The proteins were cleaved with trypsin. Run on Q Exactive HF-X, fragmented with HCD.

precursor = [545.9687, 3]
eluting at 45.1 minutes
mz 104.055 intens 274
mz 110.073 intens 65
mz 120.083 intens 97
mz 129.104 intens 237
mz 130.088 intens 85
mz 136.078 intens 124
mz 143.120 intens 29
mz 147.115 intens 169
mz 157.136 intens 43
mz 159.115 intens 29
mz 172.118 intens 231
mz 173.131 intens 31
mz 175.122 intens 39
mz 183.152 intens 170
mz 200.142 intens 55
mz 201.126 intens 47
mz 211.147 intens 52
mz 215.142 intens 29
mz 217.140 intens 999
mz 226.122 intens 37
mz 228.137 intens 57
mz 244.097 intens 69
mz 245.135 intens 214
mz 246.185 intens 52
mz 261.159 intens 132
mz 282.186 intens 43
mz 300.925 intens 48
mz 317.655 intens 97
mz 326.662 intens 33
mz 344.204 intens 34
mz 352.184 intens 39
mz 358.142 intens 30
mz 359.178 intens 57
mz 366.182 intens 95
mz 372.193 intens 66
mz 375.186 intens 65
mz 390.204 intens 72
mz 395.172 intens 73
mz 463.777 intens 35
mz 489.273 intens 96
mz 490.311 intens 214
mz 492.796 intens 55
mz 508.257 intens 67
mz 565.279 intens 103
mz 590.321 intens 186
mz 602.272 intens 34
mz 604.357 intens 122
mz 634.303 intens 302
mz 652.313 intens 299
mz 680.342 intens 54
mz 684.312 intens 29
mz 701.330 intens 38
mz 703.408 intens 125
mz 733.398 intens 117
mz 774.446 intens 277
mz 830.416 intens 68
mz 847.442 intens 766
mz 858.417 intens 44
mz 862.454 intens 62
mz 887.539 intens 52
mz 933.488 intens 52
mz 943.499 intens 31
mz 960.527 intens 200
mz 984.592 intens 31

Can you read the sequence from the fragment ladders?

Precursor m/z 545.9687 at 3+ works out to 1634.884 Da neutral mass.

The y ions, taken from the C-terminus, build up from water plus a proton (19.018):
y1 147.115: +128.097 = K
y2 261.159: +114.044 = N
y3 390.204: +129.045 = E
y4 489.273: +99.069 = V
y5 590.321: +101.048 = T
y6 703.408: +113.087 = L/I
y7 774.446: +71.038 = A
y8 887.539: +113.093 = L/I
y9 984.592: +97.053 = P
Step from the final y ion to the whole peptide (MH+): 651.30 = an unassigned stretch

b fragments, read from the N-terminus, starting with one proton (1.007):
b(n) 395.172: +394.165 = an unassigned stretch
b(n) 508.257: +113.085 = L/I
b(n) 565.279: +57.022 = G
b(n) 652.313: +87.034 = S
b(n) 862.454: +210.141 = perhaps L/I + P (order unknown)
b(n) 933.488: +71.034 = A

Sequence with mass gaps: [394.165]LGSPLALTVENK. Read L as L or I.

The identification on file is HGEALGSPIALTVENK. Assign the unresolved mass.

394.165 Da is HGEA, whose residues add up to 394.160.
The peptide's calculated mass is 1634.863 Da.

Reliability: 0.99
Peak assignments: 147.115: y_1 | 261.159: y_2 | 390.204: y_3 | 489.273: y_4 | 590.321: y_5 | 703.408: y_6 | 774.446: y_7 | 887.539: y_8 | 984.592: y_9 | 492.796: y_9^2+ | 395.172: b_4 | 508.257: b_5 | 565.279: b_6 | 652.313: b_7 | 326.662: b_7^2+ | 375.186: b_8^2+ | 862.454: b_9 | 933.488: b_10 | 129.104: y_1-18 | 130.088: y_1-17 | 372.193: y_3-18 | 634.303: b_7-18 | 317.655: b_7-18^2+ | 366.182: b_8-18^2+ | 282.186: internal-PIA | 110.073: imm H
Further peaks fit a co-eluting peptide: MLNENPFVK, charge 2, m/z 546.29; its peaks: 245.135: b_2 | 246.185: y_2 | 359.178: b_3 | 490.311: y_4 | 602.272: b_5 | 604.357: y_5 | 733.398: y_6 | 847.442: y_7 | 960.527: y_8